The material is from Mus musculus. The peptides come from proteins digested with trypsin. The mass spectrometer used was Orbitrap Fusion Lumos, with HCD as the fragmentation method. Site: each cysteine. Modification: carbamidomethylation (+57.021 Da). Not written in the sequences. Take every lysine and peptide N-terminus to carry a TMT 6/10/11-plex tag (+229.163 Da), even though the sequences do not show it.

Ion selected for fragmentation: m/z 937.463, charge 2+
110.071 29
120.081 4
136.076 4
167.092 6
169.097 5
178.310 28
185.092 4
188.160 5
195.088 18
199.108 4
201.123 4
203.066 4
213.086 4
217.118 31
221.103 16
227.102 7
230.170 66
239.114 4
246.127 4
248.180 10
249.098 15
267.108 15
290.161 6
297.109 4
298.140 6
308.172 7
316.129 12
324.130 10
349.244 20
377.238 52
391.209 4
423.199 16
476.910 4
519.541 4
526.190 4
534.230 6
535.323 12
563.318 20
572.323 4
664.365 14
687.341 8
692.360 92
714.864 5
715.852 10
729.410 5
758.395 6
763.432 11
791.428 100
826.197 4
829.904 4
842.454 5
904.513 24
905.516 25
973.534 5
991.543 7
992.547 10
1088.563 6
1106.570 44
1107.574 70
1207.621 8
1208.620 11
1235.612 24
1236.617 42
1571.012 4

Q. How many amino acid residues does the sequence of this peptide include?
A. Residue count: 14.

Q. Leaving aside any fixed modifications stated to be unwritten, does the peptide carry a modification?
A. None.

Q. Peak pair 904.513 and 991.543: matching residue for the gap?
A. The gap is 87.030, which matches serine (S), residue mass 87.032.

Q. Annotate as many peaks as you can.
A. [(791.428, "b4"), (692.360, "b3"), (230.170, "intact tag"), (377.238, "b1"), (1106.570, "b7"), (217.118, "y2"), (110.071, "imm. H"), (905.516, "b5 isotope"), (904.513, "b5"), (1235.612, "b8"), (349.244, "a1"), (563.318, "b2"), (195.088, "internal HG"), (423.199, "internal HGID"), (267.108, "internal EH"), (249.098, "internal EH-H2O"), (664.365, "a3"), (316.129, "internal WE"), (535.323, "a2"), (1208.620, "a8 isotope"), (763.432, "a4"), (324.130, "internal EHG"), (1207.621, "a8"), (308.172, "internal HGI"), (991.543, "b6"), (167.092, "internal HG-CO"), (1088.563, "b7-H2O"), (973.534, "b6-H2O"), (120.081, "imm. F"), (185.092, "internal DP-CO"), (201.123, "internal IS"), (239.114, "internal EH-CO"), (203.066, "internal SD"), (213.086, "internal DP"), (199.108, "y2-H2O")]

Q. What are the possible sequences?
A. FWEVISDEHGIDPT
Estimated confidence: 0.99

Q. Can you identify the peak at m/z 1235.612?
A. The ion b8 accounts for m/z 1235.612: the first 8 residues (FWEVISDE), charge 1+.

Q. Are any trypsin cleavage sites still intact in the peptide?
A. Zero missed sites.

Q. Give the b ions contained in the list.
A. b1, b2, b3, b4, b5, b6, b7 and b8.

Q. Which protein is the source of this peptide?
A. Tubulin beta-4A chain (Tubb4a, Q9D6F9), residues 20 to 33; number of other genes with the same peptide: 4.